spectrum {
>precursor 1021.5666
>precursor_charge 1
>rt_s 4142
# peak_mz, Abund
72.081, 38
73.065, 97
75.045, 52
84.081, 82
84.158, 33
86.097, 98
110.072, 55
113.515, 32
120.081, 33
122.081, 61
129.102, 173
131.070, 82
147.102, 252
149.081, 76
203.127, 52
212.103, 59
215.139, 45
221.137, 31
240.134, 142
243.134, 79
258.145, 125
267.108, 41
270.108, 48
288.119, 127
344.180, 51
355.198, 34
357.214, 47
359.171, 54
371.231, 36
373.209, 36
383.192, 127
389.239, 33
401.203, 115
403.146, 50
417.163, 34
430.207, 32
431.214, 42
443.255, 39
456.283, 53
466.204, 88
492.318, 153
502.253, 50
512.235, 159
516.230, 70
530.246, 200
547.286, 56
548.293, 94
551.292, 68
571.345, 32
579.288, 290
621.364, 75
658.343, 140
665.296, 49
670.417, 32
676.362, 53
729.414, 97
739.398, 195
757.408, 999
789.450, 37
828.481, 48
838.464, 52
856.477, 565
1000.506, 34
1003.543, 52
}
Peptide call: GETIEKVVF - 0.90
Error: +9.9 ppm
Matched intensity: 63%
Bond coverage: 6 of 8
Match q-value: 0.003
Species: Homo sapiens
Measured neutral mass: 1020.559 Da
Order not fixed by the main ion series: G1-T3
Explained peaks: 72.081 Imm-V, 84.081 Imm-K-NH3, 86.097 Imm-L/I, 120.081 Imm-F, 215.139 int TI, 240.134 int EK-H2O, 243.134 int IE, 258.145 int EK, 288.119 b3, 344.180 int ETI, 357.214 int EKV, 371.231 int IEK, 373.209 a4, 383.192 b4-H2O, 401.203 b4, 456.283 int EKVV, 492.318 y4, 502.253 a5, 512.235 b5-H2O, 530.246 b5, 621.364 y5, 658.343 b6, 729.414 a7, 739.398 b7-H2O, 757.408 b7, 828.481 a8, 838.464 b8-H2O, 856.477 b8, 1003.543 p-H2O

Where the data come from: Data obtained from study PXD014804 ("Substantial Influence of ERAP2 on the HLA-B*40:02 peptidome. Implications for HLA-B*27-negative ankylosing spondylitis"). organism=Homo sapiens. Conditions of this sample: strain: HMy2.C1R transfected with HLA-B*40:02; material: B lymphoblastoid cells; extract: HLA class I-bound peptides (W6/32 immunoaffinity, acid elution). No digest: the peptides were measured without adding a protease. Instrument: Q Exactive (fragmentation by HCD).